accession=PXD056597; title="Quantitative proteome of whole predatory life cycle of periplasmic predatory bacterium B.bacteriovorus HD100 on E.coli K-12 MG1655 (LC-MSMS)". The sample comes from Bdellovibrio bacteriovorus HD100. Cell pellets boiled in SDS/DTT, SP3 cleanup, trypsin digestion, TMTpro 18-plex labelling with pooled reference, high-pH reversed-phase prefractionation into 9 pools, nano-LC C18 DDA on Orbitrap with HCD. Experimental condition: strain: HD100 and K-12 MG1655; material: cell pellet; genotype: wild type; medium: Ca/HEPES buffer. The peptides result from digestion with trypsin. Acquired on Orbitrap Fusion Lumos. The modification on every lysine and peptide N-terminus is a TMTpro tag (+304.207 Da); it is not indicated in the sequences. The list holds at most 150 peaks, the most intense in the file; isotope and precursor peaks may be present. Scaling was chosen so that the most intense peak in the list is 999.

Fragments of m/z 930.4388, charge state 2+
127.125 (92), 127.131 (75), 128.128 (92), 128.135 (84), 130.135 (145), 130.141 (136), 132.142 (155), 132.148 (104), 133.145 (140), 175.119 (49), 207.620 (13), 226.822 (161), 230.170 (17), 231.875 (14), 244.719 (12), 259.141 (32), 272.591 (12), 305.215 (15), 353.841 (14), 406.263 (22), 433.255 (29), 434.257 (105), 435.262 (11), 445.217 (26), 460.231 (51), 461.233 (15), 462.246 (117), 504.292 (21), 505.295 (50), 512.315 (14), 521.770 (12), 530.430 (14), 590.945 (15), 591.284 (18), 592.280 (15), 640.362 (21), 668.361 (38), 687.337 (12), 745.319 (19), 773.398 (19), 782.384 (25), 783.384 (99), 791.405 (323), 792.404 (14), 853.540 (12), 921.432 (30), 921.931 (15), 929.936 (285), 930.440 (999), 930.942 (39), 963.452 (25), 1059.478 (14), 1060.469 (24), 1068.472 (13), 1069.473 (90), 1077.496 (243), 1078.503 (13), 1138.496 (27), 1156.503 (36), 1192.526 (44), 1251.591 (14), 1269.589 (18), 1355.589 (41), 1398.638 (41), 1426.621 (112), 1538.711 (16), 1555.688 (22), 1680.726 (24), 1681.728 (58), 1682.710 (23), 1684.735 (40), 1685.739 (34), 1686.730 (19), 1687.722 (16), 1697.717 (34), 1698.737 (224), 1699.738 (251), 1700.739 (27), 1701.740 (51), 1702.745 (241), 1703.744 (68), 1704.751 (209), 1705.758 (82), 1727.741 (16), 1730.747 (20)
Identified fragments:
127.125  reporter
127.131  reporter
128.128  reporter
128.135  reporter
130.135  reporter
130.141  reporter
132.142  reporter
132.148  reporter
133.145  reporter
175.119  y1
259.141  y2-NH3
305.215  tag ion
406.263  a1
434.257  b1
435.262  b1 isotope
445.217  y3-NH3
462.246  y3
505.295  b2
591.284  y4
640.362  a3
668.361  b3
773.398  y6-H2O
783.384  b4
791.405  y6
792.404  y6 isotope
921.432  precursor-H2O++
921.931  precursor-H2O++ isotope
930.440  precursor++
930.942  precursor++ isotope
963.452  y8
1059.478  y9-H2O
1060.469  y9-NH3
1069.473  b7
1077.496  y9
1078.503  y9 isotope
1138.496  b8-H2O
1156.503  b8
1192.526  y10
1251.591  b9-H2O
1269.589  b9
1355.589  y11
1398.638  b10
1426.621  y12
Proposed peptide: EAYDNGDSIEWTR [secure, 99%]
Chemical formula: C74[13C]7H119N19[15N]2O29 | Calculated mass: 1858.8658 Da | Explained intensity: 63% | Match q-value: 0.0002 | Source protein: Cytochrome c3 (Bd1607, Q6MMM0) | Observed mass: 1858.863 Da